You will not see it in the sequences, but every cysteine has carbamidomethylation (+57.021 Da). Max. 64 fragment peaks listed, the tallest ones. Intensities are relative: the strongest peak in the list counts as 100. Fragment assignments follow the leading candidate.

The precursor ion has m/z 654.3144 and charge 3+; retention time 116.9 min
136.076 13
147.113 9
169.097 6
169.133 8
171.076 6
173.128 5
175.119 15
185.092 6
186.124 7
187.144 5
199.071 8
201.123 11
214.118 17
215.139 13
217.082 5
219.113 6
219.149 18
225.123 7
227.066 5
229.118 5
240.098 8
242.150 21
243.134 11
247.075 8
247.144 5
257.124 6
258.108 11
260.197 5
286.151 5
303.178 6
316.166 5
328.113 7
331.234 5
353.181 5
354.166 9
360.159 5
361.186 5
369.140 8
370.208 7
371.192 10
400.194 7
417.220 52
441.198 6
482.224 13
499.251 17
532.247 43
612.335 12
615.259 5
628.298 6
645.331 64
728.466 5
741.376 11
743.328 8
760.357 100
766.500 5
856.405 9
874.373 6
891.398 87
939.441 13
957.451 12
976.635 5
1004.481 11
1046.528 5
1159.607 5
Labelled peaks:
y1 175.12
y2 303.18
y3 417.22
y4 532.25
y5 645.33
y6 760.36
y7 891.40
y8 1004.48
b2 242.15
b3 370.21
b4 499.25
b5 612.34
b6 741.38
b7 856.41
b8 957.45
y2-NH3 286.15
y3-NH3 400.19
y5-NH3 628.30
y6-NH3 743.33
y7-NH3 874.37
b2-NH3 225.12
b3-NH3 353.18
b4-NH3 482.22
b8-H2O 939.44
internal TL-CO 187.14
internal DT-H2O 199.07
internal DL-CO 201.12
internal TL 215.14
internal DT 217.08
internal DL 229.12
internal QE-H2O 240.10
internal EL 243.13
internal MD 247.08
internal QQ 257.12
internal QE 258.11
internal LMD 360.16
internal QEL 371.19
First choice: LQQELEDTLMDLDNQR
Probability: 99%
Molecular formula: C80H133N23O32S
Precursor error: +0.3 ppm
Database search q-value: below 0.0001
From protein: Myosin heavy chain 11 (myh11a, A0A8C4HLP8)
Protein positions: 1417-1432
Observed mass: 1959.921 Da
Order taken from the database: L1-Q2

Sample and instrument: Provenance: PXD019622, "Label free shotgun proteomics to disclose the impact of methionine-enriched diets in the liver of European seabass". In terms of species, the sample is from Dicentrarchus labrax. Recorded for this sample: material: liver; time: 85 days of feeding. Protease used: trypsin. Tandem mass spectra were obtained on Q Exactive.